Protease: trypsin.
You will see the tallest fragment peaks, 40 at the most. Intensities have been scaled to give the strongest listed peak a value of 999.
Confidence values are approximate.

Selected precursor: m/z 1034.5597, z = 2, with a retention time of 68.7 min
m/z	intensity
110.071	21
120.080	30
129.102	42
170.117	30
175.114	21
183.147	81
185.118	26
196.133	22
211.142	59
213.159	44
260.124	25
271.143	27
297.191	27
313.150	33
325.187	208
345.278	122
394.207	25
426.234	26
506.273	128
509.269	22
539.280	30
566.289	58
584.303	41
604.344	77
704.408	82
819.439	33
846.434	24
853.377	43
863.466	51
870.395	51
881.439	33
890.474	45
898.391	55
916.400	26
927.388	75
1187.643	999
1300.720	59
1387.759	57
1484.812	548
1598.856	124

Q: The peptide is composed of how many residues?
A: It has 20 residues.

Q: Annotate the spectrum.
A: 506.273: y4 | 704.408: y6 +VV | 819.439: y7 +D | 890.474: y8 +A | 1187.643: y11 +PSL | 1300.720: y12 +I | 1387.759: y13 +S | 1484.812: y14 +P | 1598.856: y15 +N | 260.124: b3 +SAT | 584.303: b6 +PIN | 566.289: b6-H2O | 863.466: b9-H2O | 325.187: int PIN | 426.234: int TPIN | 509.269: int PINPS | 120.080: imm F

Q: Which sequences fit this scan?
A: SATPINPSIPSLADVVPSFR - near certain, 99%

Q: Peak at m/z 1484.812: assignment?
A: m/z 1484.812: y14, the last 14 residues (PSIPSLADVVPSFR), charge 1+.

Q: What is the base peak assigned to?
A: m/z 1187.643 is labelled y11, which refers to the last 11 residues (PSLADVVPSFR), charge 1+.

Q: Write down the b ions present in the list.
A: b3 and b6.

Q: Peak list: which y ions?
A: y4, y6, y7, y8, y11, y12, y13, y14 and y15.